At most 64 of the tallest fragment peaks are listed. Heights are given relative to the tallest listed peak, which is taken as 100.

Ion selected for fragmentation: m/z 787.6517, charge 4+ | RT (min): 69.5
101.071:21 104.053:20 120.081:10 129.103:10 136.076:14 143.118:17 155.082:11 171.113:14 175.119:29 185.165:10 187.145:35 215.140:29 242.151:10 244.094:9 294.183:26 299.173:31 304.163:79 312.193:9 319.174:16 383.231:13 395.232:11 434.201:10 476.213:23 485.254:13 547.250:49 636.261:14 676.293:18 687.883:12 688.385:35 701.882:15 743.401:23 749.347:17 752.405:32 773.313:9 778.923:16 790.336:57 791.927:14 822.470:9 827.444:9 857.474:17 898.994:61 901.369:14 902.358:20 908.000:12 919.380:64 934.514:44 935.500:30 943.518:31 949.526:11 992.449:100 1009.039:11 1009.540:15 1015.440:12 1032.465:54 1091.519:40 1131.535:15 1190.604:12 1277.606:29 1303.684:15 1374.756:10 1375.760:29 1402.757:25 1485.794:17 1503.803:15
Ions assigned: 101.071 is imm. Q | 104.053 is imm. M | 175.119 is y1 | 187.145 is a2 | 215.140 is b2 | 242.151 is LQ internal | 244.094 is EN internal | 294.183 is TPL-H2O internal | 304.163 is y2 | 312.193 is TPL internal | 383.231 is PLTA internal | 476.213 is y4 | 547.250 is y5 | 676.293 is y6 | 701.882 is b12²⁺ | 743.401 is b13-H2O²⁺ | 752.405 is b13²⁺ | 773.313 is y7-NH3 | 790.336 is y7 | 791.927 is b14-H2O²⁺ | 857.474 is b15²⁺ | 898.994 is b16-H2O²⁺ | 901.369 is y8-H2O | 902.358 is y8-NH3 | 908.000 is b16²⁺ | 919.380 is y8 | 934.514 is b17-H2O²⁺ | 943.518 is b17²⁺ | 1009.039 is b18²⁺ | 1009.540 is b18²⁺ M+1 | 1015.440 is y9-NH3 | 1032.465 is y9 | 1131.535 is y10 | 1190.604 is b10 | 1303.684 is b11 | 1374.756 is a12 | 1402.757 is b12 | 1485.794 is b13-H2O | 1503.803 is b13
Putative peptide: TILQMSLEHHIVTPLTAMVIENEAGDER
Match confidence: 0.99
Elemental formula: C135H223N37O45S2
Cleavages seen: 17 of 27
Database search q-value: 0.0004
From protein: Inter-alpha-trypsin inhibitor heavy chain H2 isoform X1 (ITIH2, A0A6J2CZC3)
Residues: 611-638
Taxon: Zalophus californianus

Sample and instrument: Species sampled: Zalophus californianus. Recorded for this sample: material: plasma, undepleted. enzyme=trypsin. The mass spectrometer was Orbitrap Fusion Lumos.